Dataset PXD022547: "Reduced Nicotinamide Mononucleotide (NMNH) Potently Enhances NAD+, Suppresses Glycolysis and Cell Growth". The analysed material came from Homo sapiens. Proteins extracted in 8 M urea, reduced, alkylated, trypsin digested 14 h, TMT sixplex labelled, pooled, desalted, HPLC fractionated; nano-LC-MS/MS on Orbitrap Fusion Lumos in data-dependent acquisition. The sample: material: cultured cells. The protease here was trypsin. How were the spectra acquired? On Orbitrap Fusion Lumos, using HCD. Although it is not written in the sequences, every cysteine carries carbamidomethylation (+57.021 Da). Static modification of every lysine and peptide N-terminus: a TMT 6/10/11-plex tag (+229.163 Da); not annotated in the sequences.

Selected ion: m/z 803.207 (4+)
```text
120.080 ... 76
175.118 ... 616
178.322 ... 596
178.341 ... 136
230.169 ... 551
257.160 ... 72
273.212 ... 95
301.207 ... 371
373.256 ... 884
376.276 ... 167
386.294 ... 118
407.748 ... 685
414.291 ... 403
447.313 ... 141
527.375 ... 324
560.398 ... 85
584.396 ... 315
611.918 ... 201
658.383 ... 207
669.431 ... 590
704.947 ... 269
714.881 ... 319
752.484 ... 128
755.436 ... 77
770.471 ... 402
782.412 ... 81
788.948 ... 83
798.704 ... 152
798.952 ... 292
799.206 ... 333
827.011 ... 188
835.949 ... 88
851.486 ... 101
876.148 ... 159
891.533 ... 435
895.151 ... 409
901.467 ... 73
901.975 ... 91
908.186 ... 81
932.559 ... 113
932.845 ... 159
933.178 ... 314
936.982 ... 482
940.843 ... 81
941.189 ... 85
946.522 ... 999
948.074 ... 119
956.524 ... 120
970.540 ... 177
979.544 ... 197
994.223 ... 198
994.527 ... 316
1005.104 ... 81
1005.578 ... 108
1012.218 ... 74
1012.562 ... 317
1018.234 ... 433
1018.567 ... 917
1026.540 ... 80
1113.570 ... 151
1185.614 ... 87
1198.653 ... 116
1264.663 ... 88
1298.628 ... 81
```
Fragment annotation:
175.118	y1 +R
373.256	y3 +VV
658.383	y6 +GID
407.748	y7^2 +R
714.881	y13^2
835.949	y15^2 +LE
901.467	y16^2 +M
936.982	y17^2 +A
782.412	y19^3 +KD
876.148	y22^3 +PAL
895.151	y23^3 +G
932.845	y24^3 +L
970.540	y25^3 +L
301.207	b1 +A
414.291	b2 +L
527.375	b3 +L
584.396	b4 +G
752.484	b6 +PA
611.918	b8^2 +LK
669.431	b9^2 +D
704.947	b10^2 +A
770.471	b11^2 +M
827.011	b12^2 +L
891.533	b13^2 +E
948.074	b14^2 +L
1005.104	b15^2 +N
851.486	b20^3
908.186	b22^3 +GI
946.522	b23^3 +D
979.544	b24^3 +V
1012.562	b25^3 +V
257.160	y2-NH3
1026.540	y9-NH3
1113.570	y10-NH3
273.212	a1
386.294	a2
798.704	prec-H2O^4
798.952	prec-NH3^4
230.169	intact tag
799.206	prec-NH3^4+i
901.975	y16^2+i
933.178	y24^3+i
Candidates, best first: {"ALLGPALKDAMLELNASNDRGIDVVR": "99%"}
Chemical formula: C134[13C]8H243N37[15N]2O42S | Calculated mass: 3208.8008 Da | Share of listed intensity explained: 74% | Bonds covered: 20 of 25 | Source protein: Replication factor C subunit 2 (RFC2, P35250) | Precursor neutral mass: 3208.799 Da